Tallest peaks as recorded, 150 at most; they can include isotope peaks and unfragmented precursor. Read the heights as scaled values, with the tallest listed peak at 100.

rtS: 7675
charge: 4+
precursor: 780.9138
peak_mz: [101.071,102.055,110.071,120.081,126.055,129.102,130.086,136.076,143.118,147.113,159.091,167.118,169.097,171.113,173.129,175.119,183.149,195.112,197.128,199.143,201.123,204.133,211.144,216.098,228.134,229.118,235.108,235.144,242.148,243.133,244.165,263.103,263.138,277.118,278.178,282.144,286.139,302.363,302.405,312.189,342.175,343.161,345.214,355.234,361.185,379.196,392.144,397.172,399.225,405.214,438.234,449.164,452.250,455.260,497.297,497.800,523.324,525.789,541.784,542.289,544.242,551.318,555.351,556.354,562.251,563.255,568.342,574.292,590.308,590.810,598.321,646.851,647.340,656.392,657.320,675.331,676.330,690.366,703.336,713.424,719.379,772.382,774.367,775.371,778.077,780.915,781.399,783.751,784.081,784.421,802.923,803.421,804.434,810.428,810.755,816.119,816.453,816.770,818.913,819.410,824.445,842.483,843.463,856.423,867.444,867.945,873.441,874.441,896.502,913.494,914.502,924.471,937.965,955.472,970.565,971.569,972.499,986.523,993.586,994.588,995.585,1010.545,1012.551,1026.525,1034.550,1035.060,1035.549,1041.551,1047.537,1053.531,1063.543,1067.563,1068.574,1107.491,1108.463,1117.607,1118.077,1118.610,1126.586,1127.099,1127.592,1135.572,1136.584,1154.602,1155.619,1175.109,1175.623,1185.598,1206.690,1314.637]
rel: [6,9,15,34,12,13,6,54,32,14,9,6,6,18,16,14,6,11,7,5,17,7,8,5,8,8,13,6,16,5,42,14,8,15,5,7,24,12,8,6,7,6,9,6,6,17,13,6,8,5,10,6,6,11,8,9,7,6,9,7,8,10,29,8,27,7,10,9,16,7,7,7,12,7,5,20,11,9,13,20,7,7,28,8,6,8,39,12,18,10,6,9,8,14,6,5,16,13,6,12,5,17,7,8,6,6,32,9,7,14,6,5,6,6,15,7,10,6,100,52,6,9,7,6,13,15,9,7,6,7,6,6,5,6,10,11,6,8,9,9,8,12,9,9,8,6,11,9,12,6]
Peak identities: 244.165 [y2], 120.081 [immonium F], 143.118 [a2], 555.351 [y5], 562.251 [b5], 286.139 [b3], 675.331 [b6], 713.424 [y7], 171.113 [b2], 784.081 [y23^3 13C], 379.196 [internal-PPPS], 1035.060 [y20^2 13C], 110.071 [immonium H], 147.113 [y1], 913.494 [y9], 1034.550 [y20^2], 392.144 [internal-DFE], 129.102 [y1-18], 647.340 [a6], 783.751 [y23^3], 676.330 [b6 13C], 1175.623 [y23^2 13C], 1117.607 [y22-18^2], 784.421 [y23^3 13C2], 1126.586 [y22^2], 690.366 [y14-17^2], 102.055 [immonium E], 1127.099 [y22^2 13C], 345.214 [y3], 1154.602 [y12], 1010.545 [y10], 1035.549 [y20^2 13C2], 780.915 [p^4], 544.242 [b5-18], 556.354 [y5 13C], 1127.592 [y22^2 13C2], 1155.619 [y12 13C], 1053.531 [b10], 563.255 [b5 13C], 656.392 [y6], 282.144 [internal-PPS], 772.382 [b7], 1175.109 [y23^2], 1067.563 [y11], 914.502 [y9 13C], 1118.077 [y22-17^2], 1047.537 [b20-17^2], 130.086 [y1-17], 312.189 [internal-TPL], 1068.574 [y11 13C], 816.119 [y24^3], 824.445 [y8-18], 278.178 [y5^2], 657.320 [b6-18]
Peptide call: GLDFEIPPPSPPLNLHELSGPAEGTPLTPK 99%
Modifications: none
Chemical formula: C143H222N34O44
Precursor mass error: +2.6 ppm
Bonds covered: 17 of 29
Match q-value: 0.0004
Measured neutral mass: 3119.626 Da
Residues the ladder does not order: G1-L2, F4-E5, P9-S10, P11-L18, A22-E23, P26-L27

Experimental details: Species listed for the study: Mus musculus and Rattus norvegicus. The sample: material: brain membrane fraction; treatment: none (input membranes); method: Q Exactive HF-X, HCD top25. Cleaved with trypsin. Fragmentation | HCD.